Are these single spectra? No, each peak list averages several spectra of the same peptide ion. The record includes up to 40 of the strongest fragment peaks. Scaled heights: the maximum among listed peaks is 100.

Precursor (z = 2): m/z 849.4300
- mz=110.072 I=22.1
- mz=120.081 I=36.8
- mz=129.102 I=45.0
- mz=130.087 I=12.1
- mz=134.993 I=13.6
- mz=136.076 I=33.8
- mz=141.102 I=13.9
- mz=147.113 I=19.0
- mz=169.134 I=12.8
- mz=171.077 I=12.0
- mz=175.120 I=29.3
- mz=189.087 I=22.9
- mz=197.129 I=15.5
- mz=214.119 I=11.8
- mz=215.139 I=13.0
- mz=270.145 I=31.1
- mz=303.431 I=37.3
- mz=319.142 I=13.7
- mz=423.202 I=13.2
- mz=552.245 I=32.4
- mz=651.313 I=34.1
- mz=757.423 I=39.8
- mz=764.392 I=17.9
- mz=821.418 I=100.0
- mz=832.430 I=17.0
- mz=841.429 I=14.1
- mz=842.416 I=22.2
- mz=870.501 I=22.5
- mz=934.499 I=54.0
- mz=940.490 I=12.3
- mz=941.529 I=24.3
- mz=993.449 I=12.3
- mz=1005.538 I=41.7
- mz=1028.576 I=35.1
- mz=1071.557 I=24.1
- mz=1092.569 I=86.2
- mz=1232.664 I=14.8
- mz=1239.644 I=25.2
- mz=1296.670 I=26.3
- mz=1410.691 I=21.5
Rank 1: TSVNGFSALGLVEM(+15.99)TR
Confidence: high, 99%
Modified residues: oxidation on M14 | Molecular formula: C72H120N20O25S | Theoretical neutral mass: 1696.8454 Da | Intensity explained: 64% | Backbone bonds with an ion: 12 of 15 | Protein match: Ribonuclease G (rng, P0A9J0) | Protein's organism: Escherichia coli | Order taken from the database: T1-S2, A8-L9, M14-T15
Fragment ions:
y7 821.418
y10 1092.569
y9 1005.538
y7-CH4SO 757.423
imm(F) 120.081
y10-CH4SO 1028.576
y5 651.313
y4 552.245
b3-H2O 270.145
y1 175.120
y12 1296.670
y11 1239.644
y9-CH4SO 941.529
b2 189.087
y8-CH4SO 870.501
y13 1410.691
y6 764.392
y12-CH4SO 1232.664
int. NGF 319.142
y3 423.202
b2-H2O 171.077
int. VN 214.119

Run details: Material from Escherichia coli was analysed. Frag. method: HCD.